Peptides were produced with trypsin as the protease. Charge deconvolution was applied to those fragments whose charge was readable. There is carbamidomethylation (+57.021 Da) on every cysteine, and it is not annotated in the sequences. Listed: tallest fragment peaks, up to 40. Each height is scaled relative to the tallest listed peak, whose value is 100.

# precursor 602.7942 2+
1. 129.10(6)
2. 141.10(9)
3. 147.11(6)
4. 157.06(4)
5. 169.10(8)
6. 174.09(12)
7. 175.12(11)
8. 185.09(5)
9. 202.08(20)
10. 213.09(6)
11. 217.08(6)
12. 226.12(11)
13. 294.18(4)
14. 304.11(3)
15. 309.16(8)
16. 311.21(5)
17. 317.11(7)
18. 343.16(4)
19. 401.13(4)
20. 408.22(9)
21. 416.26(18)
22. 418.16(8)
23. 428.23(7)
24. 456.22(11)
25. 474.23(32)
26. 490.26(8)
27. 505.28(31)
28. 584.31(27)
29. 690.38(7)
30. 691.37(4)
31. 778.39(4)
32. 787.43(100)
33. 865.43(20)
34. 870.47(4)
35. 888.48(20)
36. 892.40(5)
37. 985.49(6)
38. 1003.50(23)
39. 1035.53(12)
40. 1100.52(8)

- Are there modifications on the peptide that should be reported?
  Nope.

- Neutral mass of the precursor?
  The value is 1203.574 Da, the product of (m/z − 1.00728) and 2.

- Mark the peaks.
  * 175.12 = y1
* 490.26 = y4
* 690.38 = y6
* 787.43 = y7
* 888.48 = y8
* 1003.50 = y9
* 202.08 = b2
* 317.11 = b3
* 418.16 = b4
* 870.47 = y8-H2O
* 985.49 = y9-H2O
* 401.13 = b4-NH3
* 174.09 = a2
* 185.09 = int(PS)
* 217.08 = int(DT)
* 304.11 = int(SDT)

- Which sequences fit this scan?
  NSDTPSLSVER
Certainty: confident, 99%

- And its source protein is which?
  U4/U6.U5 tri-snRNP-associated protein 1 (LOC104231627, A0A1U7X933, Nicotiana sylvestris), residues 836 to 846 (other genes whose proteins hold it: 2).

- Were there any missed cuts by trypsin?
  The peptide contains none.

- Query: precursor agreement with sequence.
  Error in ppm: +0.6 (calculated m/z 602.7938).